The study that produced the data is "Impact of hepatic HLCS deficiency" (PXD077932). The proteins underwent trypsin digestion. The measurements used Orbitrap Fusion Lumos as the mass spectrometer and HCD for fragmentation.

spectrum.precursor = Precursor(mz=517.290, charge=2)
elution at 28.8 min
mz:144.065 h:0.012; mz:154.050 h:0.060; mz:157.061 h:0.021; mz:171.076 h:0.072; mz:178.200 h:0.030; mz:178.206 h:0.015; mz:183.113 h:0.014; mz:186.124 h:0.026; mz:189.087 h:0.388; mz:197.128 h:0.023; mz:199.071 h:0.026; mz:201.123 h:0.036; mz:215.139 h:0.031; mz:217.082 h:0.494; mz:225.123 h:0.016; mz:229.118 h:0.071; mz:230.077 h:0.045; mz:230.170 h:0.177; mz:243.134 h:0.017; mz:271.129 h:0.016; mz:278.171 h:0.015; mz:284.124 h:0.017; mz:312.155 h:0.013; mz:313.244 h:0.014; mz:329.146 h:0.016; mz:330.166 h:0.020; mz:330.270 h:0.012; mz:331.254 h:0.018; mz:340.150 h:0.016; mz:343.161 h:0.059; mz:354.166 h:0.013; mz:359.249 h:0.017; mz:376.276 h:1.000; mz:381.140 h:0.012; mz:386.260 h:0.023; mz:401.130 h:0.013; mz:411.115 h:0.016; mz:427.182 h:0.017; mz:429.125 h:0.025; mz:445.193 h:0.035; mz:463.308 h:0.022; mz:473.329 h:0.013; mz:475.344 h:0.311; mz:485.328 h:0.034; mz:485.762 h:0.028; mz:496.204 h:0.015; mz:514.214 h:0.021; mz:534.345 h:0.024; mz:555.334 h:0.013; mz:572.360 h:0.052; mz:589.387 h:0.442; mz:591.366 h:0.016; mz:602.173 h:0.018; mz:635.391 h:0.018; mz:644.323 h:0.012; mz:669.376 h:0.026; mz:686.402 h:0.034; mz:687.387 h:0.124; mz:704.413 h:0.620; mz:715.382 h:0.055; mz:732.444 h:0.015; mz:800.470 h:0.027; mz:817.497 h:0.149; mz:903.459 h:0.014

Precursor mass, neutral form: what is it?
Mass (neutral) 1032.565 Da, computed as (m/z − 1.00728) × 2.

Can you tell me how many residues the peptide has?
Residues: 7.

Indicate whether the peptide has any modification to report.
Yes, the peptide has a TMT 6/10/11-plex tag on K7.

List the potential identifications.
SEIDNVK(+229.16), 0.98

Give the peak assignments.
376.276 y1, 475.344 y2, 589.387 y3, 704.413 y4, 817.497 y5, 217.082 b2, 330.166 b3, 445.193 b4, 359.249 y1-NH3, 572.360 y3-NH3, 686.402 y4-H2O, 687.387 y4-NH3, 800.470 y5-NH3, 199.071 b2-H2O, 312.155 b3-H2O, 427.182 b4-H2O, 189.087 a2, 201.123 int. ID-CO, 215.139 int. EI-CO, 225.123 int. EI-H2O, 229.118 int. ID, 230.077 int. DN, 243.134 int. EI, 329.146 int. DNV, 343.161 int. IDN, 230.170 intact tag

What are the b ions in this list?
b2, b3 and b4.

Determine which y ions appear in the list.
y1, y2, y3, y4 and y5.

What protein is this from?
Keratin, type II cytoskeletal 5 (Krt5, Q922U2), residues 392 to 398 (other genes whose proteins hold it: 1).